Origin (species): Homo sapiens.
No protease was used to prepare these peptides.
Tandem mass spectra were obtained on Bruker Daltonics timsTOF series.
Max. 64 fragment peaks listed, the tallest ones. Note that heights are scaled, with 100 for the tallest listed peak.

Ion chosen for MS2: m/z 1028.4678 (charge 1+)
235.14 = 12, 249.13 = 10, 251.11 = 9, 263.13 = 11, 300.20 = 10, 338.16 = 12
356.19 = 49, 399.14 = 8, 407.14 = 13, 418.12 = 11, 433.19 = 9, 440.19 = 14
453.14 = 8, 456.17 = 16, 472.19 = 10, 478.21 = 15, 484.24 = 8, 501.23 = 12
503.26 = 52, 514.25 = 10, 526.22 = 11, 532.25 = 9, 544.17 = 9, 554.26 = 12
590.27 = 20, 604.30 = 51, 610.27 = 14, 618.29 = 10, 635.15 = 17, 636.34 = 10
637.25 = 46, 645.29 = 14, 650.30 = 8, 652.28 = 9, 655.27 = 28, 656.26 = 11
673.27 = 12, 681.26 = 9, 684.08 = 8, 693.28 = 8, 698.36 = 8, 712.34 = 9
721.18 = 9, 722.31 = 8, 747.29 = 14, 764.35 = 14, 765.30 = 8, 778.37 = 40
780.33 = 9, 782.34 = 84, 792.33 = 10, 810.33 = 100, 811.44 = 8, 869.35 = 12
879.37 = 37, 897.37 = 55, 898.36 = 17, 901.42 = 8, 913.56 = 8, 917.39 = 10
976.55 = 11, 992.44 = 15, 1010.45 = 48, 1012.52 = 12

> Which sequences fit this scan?
SYSSTFHSL (confidence 0.99)

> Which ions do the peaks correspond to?
b7	810.33
a7	782.34
b8	897.37
y4	503.26
y5	604.30
y3	356.19
parent-18	1010.45
y7	778.37
b8-18	879.37
b6-18	655.27
b8 13C	898.36
b4-18	407.14
b6	673.27
b5	526.22
b7-18	792.33
b2	251.11

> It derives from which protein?
NBPF family member NBPF8 (NBPF8, Q3BBV2), residues 580 to 588 (shared; other genes: 8).

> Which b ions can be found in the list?
b2, b5, b6, b7 and b8.

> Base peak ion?
The ion observed at m/z 810.33 is b7. It represents the first 7 residues (SYSSTFH), charge 1+.